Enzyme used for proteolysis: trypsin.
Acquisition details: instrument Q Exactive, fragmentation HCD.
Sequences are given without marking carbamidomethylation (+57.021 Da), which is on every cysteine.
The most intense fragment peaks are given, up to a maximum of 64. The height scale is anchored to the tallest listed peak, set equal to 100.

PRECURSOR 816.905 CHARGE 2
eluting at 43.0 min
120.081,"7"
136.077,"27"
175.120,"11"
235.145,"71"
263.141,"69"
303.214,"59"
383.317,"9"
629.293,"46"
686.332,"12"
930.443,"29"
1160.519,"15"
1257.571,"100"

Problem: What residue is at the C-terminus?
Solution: Arginine (R)

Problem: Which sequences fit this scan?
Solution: VYLPTEDFYSDKR (high, 99%)

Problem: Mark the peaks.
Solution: 120.081 = immonium F | 136.077 = immonium Y | 175.120 = y1 | 235.145 = a2 | 263.141 = b2 | 303.214 = y2 | 629.293 = y10++ | 930.443 = y7 | 1160.519 = y9 | 1257.571 = y10

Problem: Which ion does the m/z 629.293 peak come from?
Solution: The identity of the m/z 629.293 peak is y10++: the last 10 residues (PTEDFYSDKR), charge 2+.

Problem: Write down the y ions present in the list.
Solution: y1, y2, y7, y9 and y10.